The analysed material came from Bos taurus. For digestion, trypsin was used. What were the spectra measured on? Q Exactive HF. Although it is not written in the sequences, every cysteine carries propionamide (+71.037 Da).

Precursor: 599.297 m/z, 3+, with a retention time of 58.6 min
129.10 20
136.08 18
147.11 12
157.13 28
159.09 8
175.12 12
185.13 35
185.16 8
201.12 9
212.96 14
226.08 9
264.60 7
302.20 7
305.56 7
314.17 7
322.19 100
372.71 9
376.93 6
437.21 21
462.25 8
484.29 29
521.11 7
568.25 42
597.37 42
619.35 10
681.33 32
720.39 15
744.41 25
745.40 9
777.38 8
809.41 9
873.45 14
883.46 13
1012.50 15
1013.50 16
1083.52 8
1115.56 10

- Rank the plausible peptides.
  - IRVDIM(+15.99)ENQIMDFR, 99%

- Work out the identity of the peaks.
  175.12 y1+, 322.19 y2+, 372.71 b6++, 437.21 y3+, 484.29 b4+, 568.25 y4+, 597.37 b5+, 681.33 y5+, 744.41 b6+, 873.45 b7+, 1115.56 b9+

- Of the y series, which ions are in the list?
  y1, y2, y3, y4 and y5.